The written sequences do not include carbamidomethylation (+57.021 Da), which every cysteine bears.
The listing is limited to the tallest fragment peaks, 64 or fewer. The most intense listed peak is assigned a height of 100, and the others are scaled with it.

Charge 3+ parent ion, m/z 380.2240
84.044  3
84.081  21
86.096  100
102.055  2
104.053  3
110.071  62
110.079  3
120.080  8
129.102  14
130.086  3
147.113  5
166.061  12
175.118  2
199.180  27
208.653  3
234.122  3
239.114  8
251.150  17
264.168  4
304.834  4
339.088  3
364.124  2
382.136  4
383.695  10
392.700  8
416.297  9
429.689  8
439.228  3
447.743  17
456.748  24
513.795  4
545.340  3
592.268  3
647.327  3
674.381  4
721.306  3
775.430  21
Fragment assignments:
ion	m/z
y1 +K	147.113
y3 +IR	416.297
y3++	208.653
y4 +E	545.340
y5 +E	674.381
y6 +T	775.430
y7++ +H	456.748
y7+++	304.834
y1-H2O	129.102
y1-NH3	130.086
y4-H2O++	264.168
y7-H2O++	447.743
a2	199.180
internal-HT	239.114
internal-IH	251.150
Imm-E-H2O	84.044
Imm-K-NH3	84.081
Imm-L/I	86.096
Imm-E	102.055
Imm-H	110.071
Top candidate: LIHTEEIRK, probability 99%
Elemental formula: C50H87N15O15
Bonds covered: 6 of 8
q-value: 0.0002
Source protein: Kinesin-like protein unc-104 (unc-104, P23678)
Location: 428-436
Neutral mass: 1137.650 Da
Residues the ladder does not order: I7-R8

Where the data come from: Sample from Caenorhabditis elegans. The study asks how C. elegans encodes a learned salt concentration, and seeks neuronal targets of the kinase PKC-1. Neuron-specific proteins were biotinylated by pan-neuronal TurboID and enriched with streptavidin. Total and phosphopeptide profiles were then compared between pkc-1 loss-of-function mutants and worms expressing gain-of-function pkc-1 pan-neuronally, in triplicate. Experimental condition: material: whole animals, neuronal proteins labelled by TurboID; genotype: pkc-1(nj3) loss of function; pan-neuronal TurboID; time: young adult; extract: streptavidin-enriched proteins, total peptides. Cleaved with trypsin. For these measurements the instrument was Q Exactive HF and fragmentation was done by HCD.